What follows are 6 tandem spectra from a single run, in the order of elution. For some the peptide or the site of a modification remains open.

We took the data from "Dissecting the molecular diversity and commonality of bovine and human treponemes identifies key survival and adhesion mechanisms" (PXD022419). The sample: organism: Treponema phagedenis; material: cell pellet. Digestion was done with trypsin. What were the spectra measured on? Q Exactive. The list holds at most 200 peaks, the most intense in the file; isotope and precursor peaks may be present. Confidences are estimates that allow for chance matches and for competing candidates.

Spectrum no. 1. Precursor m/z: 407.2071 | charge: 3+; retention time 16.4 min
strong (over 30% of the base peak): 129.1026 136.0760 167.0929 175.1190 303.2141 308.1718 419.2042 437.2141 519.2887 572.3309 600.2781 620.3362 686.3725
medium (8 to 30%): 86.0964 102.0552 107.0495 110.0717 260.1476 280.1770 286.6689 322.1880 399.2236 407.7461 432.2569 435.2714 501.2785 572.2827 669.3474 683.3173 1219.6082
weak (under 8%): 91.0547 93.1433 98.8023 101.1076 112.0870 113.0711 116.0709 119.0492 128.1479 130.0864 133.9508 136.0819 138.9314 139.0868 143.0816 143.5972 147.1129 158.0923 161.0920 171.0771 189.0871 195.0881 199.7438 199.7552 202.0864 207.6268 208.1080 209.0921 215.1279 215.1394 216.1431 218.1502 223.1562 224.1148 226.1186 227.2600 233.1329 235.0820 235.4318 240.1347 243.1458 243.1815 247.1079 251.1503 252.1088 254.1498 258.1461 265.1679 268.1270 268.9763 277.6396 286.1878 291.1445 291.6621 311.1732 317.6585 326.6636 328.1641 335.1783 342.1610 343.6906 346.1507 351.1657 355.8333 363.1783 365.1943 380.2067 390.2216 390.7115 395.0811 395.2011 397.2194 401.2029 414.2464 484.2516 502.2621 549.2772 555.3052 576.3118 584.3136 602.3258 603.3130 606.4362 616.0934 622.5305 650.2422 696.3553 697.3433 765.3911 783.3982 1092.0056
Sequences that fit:
* H(cam)LEYTSEKR [uncertain, 50%]
* (cam)-HLEYTSEKR [uncertain, 40%]
Marked peaks, taking the likeliest candidate: y1 +R (175.12), y2 +K (303.21), y3 +E (432.26), y4 +S (519.29), y4(2+) (260.15), y5 +T (620.34), y6 +Y (783.40), b2 +H(cam)L (308.17), b3 +E (437.21), b4 +Y (600.28), b5(2+) +T (351.17), y1-NH3 (158.09), y2-NH3 (286.19), y2-NH3(2+) (143.60), y3-H2O (414.25), y3-H2O(2+) (207.63), y4-H2O (501.28), y4-NH3 (502.26), y5-H2O (602.33), y5-NH3 (603.31), y6-H2O (765.39), b3-H2O (419.20), b5-H2O (683.32), b5-H2O(2+) (342.16), a1 (167.09), a2 (280.18), a4 (572.28), precursor-H2O(3+) (401.20), precursor (1219.61), internal-TS-CO (161.09), internal-TS-H2O (171.08), internal-TS (189.09), internal-EK-H2O (240.13), internal-EK (258.15), L/I immonium (86.10), K immonium (101.11), E immonium (102.06), H immonium (110.07), R-NH3 immonium (112.09), Y immonium (136.08)

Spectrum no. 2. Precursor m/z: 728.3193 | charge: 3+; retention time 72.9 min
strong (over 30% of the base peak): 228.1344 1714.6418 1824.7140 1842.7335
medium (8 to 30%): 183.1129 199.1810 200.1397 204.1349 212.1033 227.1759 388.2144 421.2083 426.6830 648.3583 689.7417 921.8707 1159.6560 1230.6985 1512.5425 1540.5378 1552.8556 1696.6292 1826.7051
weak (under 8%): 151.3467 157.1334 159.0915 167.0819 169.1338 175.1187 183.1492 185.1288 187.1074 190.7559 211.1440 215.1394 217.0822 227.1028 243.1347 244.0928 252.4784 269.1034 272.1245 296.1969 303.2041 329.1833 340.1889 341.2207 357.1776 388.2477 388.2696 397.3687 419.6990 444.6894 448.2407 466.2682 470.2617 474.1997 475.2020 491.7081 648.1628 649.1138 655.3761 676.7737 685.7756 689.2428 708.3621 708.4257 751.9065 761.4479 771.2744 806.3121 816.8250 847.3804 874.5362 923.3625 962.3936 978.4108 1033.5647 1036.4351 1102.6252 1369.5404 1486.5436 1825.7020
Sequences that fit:
* INIPNFDEFMQNSEYVGK, carrying a calcium ion in place of two protons (+37.947 Da) at an undetermined site [uncertain, 40%]
Marked peaks: y2 +GK (204.13), y3 +V (303.20), y4 +Y (466.27), y8 (962.39), y11 +EFM (1369.54), y15 (1842.73), y15(2+) (921.87), y16(2+) +I (978.41), b2 +IN (228.13), b3 +I (341.22), y2-NH3 (187.11), y15-H2O (1824.71), a2 (200.14), internal-IP-CO (183.15), internal-IP (211.14), internal-PN (212.10), internal-PNFD (474.20), internal-PNFD isotope (475.20), y15-H2O isotope (1825.70), y15-H2O 2nd isotope (1826.71)

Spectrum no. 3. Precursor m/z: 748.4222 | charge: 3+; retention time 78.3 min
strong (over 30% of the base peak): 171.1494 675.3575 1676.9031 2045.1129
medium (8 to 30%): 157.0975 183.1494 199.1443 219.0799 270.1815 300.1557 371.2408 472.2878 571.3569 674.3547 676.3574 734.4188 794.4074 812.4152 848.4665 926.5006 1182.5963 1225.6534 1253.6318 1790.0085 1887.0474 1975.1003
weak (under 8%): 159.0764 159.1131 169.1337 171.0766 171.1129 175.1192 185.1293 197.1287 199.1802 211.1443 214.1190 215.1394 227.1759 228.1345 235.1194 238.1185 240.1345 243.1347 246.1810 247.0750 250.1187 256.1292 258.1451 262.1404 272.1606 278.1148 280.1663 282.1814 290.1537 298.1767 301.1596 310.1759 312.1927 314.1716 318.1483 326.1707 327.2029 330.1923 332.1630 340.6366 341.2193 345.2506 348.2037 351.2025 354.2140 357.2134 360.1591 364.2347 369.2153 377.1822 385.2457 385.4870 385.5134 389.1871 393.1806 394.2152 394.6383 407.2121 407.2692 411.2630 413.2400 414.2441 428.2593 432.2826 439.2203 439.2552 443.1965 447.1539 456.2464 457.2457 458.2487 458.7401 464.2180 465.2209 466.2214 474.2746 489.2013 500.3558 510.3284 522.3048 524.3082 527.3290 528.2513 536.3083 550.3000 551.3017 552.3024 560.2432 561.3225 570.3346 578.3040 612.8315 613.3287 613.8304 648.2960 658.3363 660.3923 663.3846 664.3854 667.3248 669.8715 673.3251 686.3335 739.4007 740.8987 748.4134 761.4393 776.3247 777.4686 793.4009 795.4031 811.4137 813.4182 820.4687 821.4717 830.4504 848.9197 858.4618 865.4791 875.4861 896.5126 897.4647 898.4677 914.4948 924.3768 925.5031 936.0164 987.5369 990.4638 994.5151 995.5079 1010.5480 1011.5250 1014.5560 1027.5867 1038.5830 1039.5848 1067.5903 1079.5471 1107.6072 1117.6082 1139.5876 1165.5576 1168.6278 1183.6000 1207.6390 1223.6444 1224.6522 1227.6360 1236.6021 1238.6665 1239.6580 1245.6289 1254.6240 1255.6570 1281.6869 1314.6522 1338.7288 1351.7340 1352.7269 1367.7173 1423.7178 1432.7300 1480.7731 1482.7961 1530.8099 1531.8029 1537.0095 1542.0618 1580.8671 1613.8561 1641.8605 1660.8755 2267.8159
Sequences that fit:
* VVASPLPVEIVELNTVESVVK with a sodium ion in place of a proton (+21.982 Da) (unlocalised) [probable, 90%]
Marked peaks: y2 +VK (246.18), y3 +V (345.25), y4 +S (432.28), y5 +E (561.32), y6 +V (660.39), y7 +T (761.44), y8 +N (875.49), y10 +E(na)L (1139.59), y11 +V (1238.67), y12 +I (1351.73), y13 +E (1480.77), y13(2+) (740.90), y15 +PV (1676.90), y16 +L (1790.01), y17 +P (1887.05), y18(2+) +S (987.54), y19 +A (2045.11), b2 +VV (199.14), b3 +A (270.18), b4 +S (357.21), b14 (1482.80), y5-H2O(2+) (272.16), y8-NH3 (858.46), y15-NH3(2+) (830.45), y19-NH3(2+) (1014.56), a2 (171.15), internal-ASP-H2O (238.12), internal-VAS-H2O (240.13), internal-ASP (256.13), internal-VAS (258.15), internal-SPL-H2O (280.17), internal-SPL (298.18), internal-PVE (326.17), internal-ASPL (369.22), internal-LPVE (439.26), internal-PLPVE (536.31), y12 isotope (1352.73)

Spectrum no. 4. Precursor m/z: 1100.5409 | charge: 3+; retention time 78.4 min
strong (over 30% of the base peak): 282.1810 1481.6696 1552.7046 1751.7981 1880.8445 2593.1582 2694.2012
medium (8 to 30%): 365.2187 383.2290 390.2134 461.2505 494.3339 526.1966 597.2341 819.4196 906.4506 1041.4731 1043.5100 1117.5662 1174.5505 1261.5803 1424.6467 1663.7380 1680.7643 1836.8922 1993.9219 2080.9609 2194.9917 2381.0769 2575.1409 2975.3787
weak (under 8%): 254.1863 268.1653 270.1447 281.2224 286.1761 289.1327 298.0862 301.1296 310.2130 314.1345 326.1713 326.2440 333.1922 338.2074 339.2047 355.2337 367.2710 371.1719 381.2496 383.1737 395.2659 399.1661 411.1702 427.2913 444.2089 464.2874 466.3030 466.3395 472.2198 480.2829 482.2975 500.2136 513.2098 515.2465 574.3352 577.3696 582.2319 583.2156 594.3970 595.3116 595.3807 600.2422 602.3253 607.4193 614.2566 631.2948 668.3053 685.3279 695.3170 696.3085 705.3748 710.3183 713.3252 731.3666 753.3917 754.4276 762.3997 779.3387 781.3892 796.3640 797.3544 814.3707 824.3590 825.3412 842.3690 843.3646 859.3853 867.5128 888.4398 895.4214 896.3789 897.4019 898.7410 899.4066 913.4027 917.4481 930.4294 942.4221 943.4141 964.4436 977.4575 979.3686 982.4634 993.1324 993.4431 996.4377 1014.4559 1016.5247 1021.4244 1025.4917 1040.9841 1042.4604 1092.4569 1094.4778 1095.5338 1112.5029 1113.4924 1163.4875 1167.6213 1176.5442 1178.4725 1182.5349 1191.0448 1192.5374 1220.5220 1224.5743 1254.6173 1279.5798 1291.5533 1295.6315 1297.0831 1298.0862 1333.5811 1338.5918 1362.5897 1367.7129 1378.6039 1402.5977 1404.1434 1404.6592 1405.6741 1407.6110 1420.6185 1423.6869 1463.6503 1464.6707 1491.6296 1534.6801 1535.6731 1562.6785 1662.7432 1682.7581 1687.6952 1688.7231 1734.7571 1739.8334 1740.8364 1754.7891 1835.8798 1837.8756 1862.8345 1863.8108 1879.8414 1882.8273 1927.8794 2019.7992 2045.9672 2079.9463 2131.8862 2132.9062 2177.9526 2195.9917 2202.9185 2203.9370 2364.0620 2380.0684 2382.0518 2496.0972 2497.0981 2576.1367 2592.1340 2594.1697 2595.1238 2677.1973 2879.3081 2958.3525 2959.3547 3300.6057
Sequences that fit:
* VLIPAITPDW(ox)NSLEAQ(-nh3)AGYSMHSGGMLAGWK [outside chance, 35%]
Marked peaks: y2 +WK (333.19), y3 +G (390.21), y4 +A (461.25), y5 +L (574.34), y6 +M (705.37), y7 +G (762.40), y8 +G (819.42), y9 +S (906.45), y10 +H (1043.51), y11 +M (1174.55), y12 +S (1261.58), y12(2+) (631.29), y13 +Y (1424.65), y14 +G (1481.67), y15 +A (1552.70), y16 +Q(-nh3) (1663.74), y18 +EA (1863.81), y22 (2380.07), y24 +PD (2592.13), b3 +VLI (326.24), b5 +PA (494.33), b6 +I (607.42), y9-H2O (888.44), y10-H2O (1025.49), y13-NH3 (1407.61), y14-H2O (1463.65), y17-NH3(2+) (859.39), a5 (466.34), internal-AIT-H2O (268.17), internal-IPA (282.18), internal-AIT (286.18), internal-TPD (314.13), internal-PAIT (383.23), internal-LIPA (395.27), internal-NSLE (444.21), internal-PAITP (480.28), internal-PAITPD (595.31)

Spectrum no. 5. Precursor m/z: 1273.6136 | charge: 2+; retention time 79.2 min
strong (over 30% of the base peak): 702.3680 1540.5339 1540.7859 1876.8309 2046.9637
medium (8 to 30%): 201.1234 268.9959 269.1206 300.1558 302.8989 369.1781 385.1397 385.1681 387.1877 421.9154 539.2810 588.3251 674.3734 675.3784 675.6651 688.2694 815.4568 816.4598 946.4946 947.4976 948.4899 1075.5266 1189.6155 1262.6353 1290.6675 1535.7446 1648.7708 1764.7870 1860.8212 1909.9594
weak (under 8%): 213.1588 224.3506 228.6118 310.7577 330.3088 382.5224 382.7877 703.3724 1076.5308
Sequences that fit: not identified

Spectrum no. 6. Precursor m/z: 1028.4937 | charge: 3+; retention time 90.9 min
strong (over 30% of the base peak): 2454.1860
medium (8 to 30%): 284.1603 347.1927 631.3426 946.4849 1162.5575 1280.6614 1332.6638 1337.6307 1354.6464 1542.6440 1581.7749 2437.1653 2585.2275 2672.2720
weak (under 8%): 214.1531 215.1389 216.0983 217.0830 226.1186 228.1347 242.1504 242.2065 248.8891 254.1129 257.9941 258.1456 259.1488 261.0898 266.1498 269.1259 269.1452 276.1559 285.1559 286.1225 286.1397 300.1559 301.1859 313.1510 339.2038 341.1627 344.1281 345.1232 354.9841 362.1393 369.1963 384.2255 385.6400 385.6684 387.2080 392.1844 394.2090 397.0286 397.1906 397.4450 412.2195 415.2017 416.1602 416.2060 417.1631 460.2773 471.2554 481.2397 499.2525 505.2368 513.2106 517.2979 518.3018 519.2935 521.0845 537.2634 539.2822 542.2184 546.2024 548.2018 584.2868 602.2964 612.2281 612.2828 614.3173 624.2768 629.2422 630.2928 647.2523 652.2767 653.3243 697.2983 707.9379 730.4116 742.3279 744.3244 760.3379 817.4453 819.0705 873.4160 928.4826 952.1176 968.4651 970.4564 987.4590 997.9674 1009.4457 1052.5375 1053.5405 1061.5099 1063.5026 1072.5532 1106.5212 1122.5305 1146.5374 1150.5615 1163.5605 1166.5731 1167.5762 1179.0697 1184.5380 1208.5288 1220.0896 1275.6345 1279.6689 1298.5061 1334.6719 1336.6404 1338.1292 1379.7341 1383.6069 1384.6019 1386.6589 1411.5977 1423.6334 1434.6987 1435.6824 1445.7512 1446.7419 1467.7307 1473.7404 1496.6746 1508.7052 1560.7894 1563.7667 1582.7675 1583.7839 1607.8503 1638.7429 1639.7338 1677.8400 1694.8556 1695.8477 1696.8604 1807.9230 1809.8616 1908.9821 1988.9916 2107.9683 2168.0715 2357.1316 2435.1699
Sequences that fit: no reliable match